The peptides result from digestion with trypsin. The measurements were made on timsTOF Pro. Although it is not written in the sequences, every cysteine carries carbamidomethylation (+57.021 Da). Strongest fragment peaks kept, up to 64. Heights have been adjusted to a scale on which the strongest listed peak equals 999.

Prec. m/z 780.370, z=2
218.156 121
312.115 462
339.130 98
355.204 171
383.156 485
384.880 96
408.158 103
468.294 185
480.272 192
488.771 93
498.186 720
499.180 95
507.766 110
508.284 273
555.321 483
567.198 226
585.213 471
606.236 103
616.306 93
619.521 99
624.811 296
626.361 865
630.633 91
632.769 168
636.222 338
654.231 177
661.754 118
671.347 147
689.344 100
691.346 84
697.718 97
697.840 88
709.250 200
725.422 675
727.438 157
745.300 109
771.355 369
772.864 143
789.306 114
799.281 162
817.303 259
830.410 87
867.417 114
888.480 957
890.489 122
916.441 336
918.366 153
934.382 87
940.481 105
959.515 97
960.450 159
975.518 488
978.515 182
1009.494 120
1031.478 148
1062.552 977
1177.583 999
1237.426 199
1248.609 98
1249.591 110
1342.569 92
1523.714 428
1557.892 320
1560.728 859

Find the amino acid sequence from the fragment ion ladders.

The precursor, m/z 780.370 with charge state 2+, has neutral mass 1558.725 Da.

The y-ion series, read from the C-terminus, with a start of 19.018 (water plus a proton):
y ion 355.204: +336.186 = a gap (residues unknown)
y ion 468.294: +113.090 = L/I
y ion 555.321: +87.027 = S
y ion 626.361: +71.040 = A
y ion 725.422: +99.061 = V
y ion 888.480: +163.058 = Y
y ion 975.518: +87.038 = S
y ion 1062.552: +87.034 = S
y ion 1177.583: +115.031 = D
y ion 1248.609: +71.026 = A
From the end of the y ladder to the whole peptide (MH+): 311.12 = a gap (residues unknown)

b ions: N-terminus first, starting mass one proton (1.007):
b ion 312.115: +311.108 = a gap (residues unknown)
b ion 383.156: +71.041 = A
b ion 498.186: +115.030 = D
b ion 585.213: +87.027 = S
b ion 934.382: +349.169 = a gap (residues unknown)

Putting the steps together: [311.108 Da]ADSSYVASL[336.186 Da]. This is not a full sequence. Read L as L or I.

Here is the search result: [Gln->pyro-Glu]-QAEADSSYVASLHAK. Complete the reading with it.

Gap 311.108 -> [Gln->pyro-Glu]-QAE (311.112)
Gap 336.186 -> HAK (336.191)
Peptide mass: 1558.726 Da (calculated).

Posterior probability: 99%
Fragment ions: {"b3+": 312.115, "y3+": 355.204, "b4+": 383.156, "y4+": 468.294, "b5+": 498.186, "y5+": 555.321, "b6-H2O+": 567.198, "b6+": 585.213, "y12-NH3++": 616.306, "y12++": 624.811, "y6+": 626.361, "b7-H2O+": 654.231, "y13++": 689.344, "y7+": 725.422, "parent-H2O++": 771.355, "b8-H2O+": 817.303, "y8+": 888.480, "b9+": 934.382, "y9+": 975.518, "y10+": 1062.552, "y11+": 1177.583, "y12+": 1248.609, "b13+": 1342.569}